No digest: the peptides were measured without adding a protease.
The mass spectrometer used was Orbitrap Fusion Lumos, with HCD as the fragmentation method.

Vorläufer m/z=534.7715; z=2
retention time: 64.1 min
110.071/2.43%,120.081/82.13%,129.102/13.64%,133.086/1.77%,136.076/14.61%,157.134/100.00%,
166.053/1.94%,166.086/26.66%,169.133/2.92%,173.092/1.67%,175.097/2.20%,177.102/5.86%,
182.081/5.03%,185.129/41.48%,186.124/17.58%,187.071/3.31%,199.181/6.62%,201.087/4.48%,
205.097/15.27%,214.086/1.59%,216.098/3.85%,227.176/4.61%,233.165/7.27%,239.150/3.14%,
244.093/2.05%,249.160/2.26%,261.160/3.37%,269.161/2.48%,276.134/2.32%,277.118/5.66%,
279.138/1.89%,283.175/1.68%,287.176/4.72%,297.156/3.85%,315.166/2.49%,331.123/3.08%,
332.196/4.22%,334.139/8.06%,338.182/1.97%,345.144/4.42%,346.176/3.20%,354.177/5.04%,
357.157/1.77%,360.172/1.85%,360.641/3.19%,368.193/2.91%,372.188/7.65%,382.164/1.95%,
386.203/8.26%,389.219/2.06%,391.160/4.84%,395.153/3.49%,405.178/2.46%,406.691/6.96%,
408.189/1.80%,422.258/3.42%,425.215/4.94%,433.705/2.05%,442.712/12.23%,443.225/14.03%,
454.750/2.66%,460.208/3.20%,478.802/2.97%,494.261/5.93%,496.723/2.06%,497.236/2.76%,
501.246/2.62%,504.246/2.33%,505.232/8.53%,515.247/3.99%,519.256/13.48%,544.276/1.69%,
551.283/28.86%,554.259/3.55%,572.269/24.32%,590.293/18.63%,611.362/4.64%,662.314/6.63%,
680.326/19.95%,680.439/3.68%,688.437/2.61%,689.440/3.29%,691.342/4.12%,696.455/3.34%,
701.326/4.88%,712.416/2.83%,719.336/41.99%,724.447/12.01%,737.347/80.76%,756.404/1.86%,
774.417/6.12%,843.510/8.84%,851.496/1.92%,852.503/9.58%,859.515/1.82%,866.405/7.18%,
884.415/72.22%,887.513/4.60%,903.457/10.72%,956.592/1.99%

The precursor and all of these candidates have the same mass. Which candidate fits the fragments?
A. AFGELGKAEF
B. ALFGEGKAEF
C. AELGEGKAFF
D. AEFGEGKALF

B
Compare the matched b and y ions: 7 for A, 12 for B, 3 for C and 6 for D.

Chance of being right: 99%
Annotated peaks: imm(F) 120.08; a2 157.13; y1 166.09; int. AE-CO 173.09; int. FG-CO 177.10; b2 185.13; int. GK 186.12; int. GE 187.07; int. AE 201.09; int. FG 205.10; int. LF-CO 233.17; int. GEG 244.09; int. LF 261.16; y2-H2O 277.12; int. EGK-H2O 297.16; int. EGK 315.17; b3 332.20; int. FGE 334.14; y7-H2O(2+) 360.17; int. GEGK 372.19; int. EGKA 386.20; b4 389.22; int. FGEG 391.16; y8-H2O(2+) 433.71; y8(2+) 442.71; b9-H2O(2+) 443.23; y4 494.26; y5 551.28; y6-H2O 662.31; y6 680.33; y7-H2O 719.34; y7 737.35; b8-H2O 756.40; b8 774.42; y8-H2O 866.41; y8 884.42; b9 903.46